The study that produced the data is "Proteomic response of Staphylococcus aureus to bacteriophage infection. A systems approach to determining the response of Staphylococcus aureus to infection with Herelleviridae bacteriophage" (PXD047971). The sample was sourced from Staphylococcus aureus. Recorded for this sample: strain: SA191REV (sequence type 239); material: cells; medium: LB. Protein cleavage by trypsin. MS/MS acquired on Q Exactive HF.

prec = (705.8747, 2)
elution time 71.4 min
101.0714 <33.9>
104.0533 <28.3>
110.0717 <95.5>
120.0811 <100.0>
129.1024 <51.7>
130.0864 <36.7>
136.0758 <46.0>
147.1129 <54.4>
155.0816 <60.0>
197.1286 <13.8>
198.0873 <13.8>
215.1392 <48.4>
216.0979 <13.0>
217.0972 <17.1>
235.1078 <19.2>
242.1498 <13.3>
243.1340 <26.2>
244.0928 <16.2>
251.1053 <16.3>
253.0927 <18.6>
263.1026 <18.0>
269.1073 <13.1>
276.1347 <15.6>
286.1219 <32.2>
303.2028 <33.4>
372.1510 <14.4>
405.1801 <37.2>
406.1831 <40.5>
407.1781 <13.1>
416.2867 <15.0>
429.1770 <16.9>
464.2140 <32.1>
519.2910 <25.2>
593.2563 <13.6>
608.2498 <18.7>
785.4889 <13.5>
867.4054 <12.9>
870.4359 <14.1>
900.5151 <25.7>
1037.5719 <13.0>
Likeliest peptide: ELMHDLQQIGVK [confident, 99%]
Mods: none | Calculated monoisotopic mass: 1409.7337 Da | Matched intensity: 47% | Bonds covered: 8 of 11 | Observed mass: 1409.735 Da | Stretches of unproven order: E1-L2, L6-Q7, G10-V11
Peak assignments:
101.0714 <33.9> = imm. Q
104.0533 <28.3> = imm. M
110.0717 <95.5> = imm. H
120.0811 <100.0> = ?
129.1024 <51.7> = y1-H2O
130.0864 <36.7> = y1-NH3
136.0758 <46.0> = ?
147.1129 <54.4> = y1
155.0816 <60.0> = ?
197.1286 <13.8> = ?
198.0873 <13.8> = ?
215.1392 <48.4> = a2
216.0979 <13.0> = ?
217.0972 <17.1> = ?
235.1078 <19.2> = ?
242.1498 <13.3> = ?
243.1340 <26.2> = b2
244.0928 <16.2> = ?
251.1053 <16.3> = ?
253.0927 <18.6> = ?
263.1026 <18.0> = ?
269.1073 <13.1> = ?
276.1347 <15.6> = ?
286.1219 <32.2> = ?
303.2028 <33.4> = y3
372.1510 <14.4> = ?
405.1801 <37.2> = ?
406.1831 <40.5> = ?
407.1781 <13.1> = ?
416.2867 <15.0> = y4
429.1770 <16.9> = ?
464.2140 <32.1> = ?
519.2910 <25.2> = y9++
593.2563 <13.6> = ?
608.2498 <18.7> = b5-H2O
785.4889 <13.5> = y7
867.4054 <12.9> = b7
870.4359 <14.1> = ?
900.5151 <25.7> = y8
1037.5719 <13.0> = y9